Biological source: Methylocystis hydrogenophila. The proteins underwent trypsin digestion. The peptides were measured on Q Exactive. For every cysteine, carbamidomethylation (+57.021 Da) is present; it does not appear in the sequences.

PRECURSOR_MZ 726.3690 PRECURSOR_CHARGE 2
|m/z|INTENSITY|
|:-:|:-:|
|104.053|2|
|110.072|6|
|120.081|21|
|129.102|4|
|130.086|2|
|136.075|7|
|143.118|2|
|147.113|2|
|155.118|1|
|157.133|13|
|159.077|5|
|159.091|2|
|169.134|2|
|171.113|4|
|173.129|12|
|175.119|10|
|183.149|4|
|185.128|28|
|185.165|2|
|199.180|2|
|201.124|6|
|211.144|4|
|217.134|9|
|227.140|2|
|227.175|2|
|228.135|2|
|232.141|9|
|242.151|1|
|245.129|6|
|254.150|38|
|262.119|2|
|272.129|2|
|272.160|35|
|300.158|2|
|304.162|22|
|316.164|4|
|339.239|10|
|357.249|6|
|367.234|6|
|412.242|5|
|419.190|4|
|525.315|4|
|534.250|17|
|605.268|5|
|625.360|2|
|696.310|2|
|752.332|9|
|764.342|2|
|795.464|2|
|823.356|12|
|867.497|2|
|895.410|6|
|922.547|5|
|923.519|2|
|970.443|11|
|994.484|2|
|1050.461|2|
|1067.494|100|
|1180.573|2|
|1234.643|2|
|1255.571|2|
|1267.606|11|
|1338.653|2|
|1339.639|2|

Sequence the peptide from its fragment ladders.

Given a precursor m/z of 726.3690 and a charge of 2+, the neutral mass equals 1450.723 Da.

Here is the y series, read from the C-terminus and starting from water plus a proton (19.018):
y1 175.119: +156.101 = R
y2 304.162: +129.043 = E
y3 419.190: +115.028 = D
y4 605.268: +186.078 = W
y5 752.332: +147.064 = F
y7 970.443: +218.111 = possibly A + F (order not shown)
y8 1067.494: +97.051 = P
y9 1180.573: +113.079 = L/I
y10 1267.606: +87.033 = S
y11 1338.653: +71.047 = A
Spacing between the final y ion and MH+: 113.08 = L/I

The b ions, taken from the N-terminus, build up from a proton (1.007):
b2 185.128: +184.121 = possibly A + L/I (order not shown)
b3 272.160: +87.032 = S

Together the steps give LASLP<218.111>FWDER, with each open stretch written as its mass. Any L could be I.

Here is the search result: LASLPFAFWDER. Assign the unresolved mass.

218.111: FA, 218.106 by calculation
Whole peptide: calculated 1450.725 Da, measured 1450.723.

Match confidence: 99%
Assigned peaks: 1067.494 = y8+; 254.150 = b3-H2O+; 272.160 = b3+; 185.128 = b2+; 304.162 = y2+; 120.081 = imm(F); 534.250 = y8++; 157.133 = a2+; 173.129 = int(SL-CO); 1267.606 = y10+; 970.443 = y7+; 175.119 = y1+; 752.332 = y5+; 217.134 = int(PF-CO); 245.129 = int(PF); 201.124 = int(SL); 367.234 = b4-H2O+; 605.268 = y4+; 159.077 = int(AS); 211.144 = int(LP); 419.190 = y3+; 183.149 = int(LP-CO); 316.164 = int(PFA); 159.091 = imm(W); 1180.573 = y9+; 1338.653 = y11+; 1050.461 = y8-NH3+; 764.342 = int(PFAFWD)